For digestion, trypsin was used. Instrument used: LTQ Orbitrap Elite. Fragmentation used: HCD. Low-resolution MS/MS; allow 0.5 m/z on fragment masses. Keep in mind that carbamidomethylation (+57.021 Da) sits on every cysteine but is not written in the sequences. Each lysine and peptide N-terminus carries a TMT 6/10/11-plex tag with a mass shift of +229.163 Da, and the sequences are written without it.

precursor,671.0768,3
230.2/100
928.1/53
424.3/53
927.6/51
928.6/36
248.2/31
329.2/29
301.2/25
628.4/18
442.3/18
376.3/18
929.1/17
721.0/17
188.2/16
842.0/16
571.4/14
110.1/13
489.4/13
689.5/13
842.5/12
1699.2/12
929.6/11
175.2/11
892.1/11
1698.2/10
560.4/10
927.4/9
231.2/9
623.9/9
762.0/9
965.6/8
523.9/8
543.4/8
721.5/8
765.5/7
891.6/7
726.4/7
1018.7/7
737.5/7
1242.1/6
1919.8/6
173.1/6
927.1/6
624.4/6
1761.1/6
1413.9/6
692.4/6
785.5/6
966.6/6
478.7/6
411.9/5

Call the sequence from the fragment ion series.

From precursor m/z 671.0768 and charge 3+, the neutral mass comes to 2010.209 Da.

Series: y; read from: C-terminus; start: water plus a proton (19.018):
y1 376.3: +357.3 = K(+229.16)
y2 489.4: +113.1 = L/I
y3 560.4: +71.0 = A
y4 689.5: +129.1 = E
What remains between the final y ion and the whole peptide (MH+)? 1321.7 = an unread stretch

In the b series, reading runs from the N-terminus and begins at a proton (1.007):
b1 329.2: +328.2 = V with the terminal +229.16
b2 442.3: +113.1 = L/I
b3 571.4: +129.1 = E
b4 628.4: +57.0 = G
b5 765.5: +137.1 = H
b7 965.6: +200.1 = maybe A + E, or L/I + S, or T + V; order not shown

From b 965.6, y 689.5 and the neutral mass: 357.1 = K(+229.16)

Result: VLEGH[200.1]KEALK, incomplete where a mass is shown. Any L could be I.

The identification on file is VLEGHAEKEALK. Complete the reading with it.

- AE: calculated 200.080, observed 200.1
Calculated mass 2010.208 Da; observed 2010.209 Da.

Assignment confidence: firm
Interpreted peaks: 424.3 = b2-H2O, 329.2 = b1, 301.2 = a1, 628.4 = b4, 442.3 = b2, 376.3 = y1, 721.0 = y9++, 842.0 = y11++, 571.4 = b3, 110.1 = immonium H, 489.4 = y2, 689.5 = y4, 560.4 = y3, 623.9 = y7++, 762.0 = b10++, 965.6 = b7, 523.9 = y5++, 765.5 = b5, 726.4 = b9++, 737.5 = a5, 692.4 = y8++, 785.5 = y10++, 966.6 = b7 M+1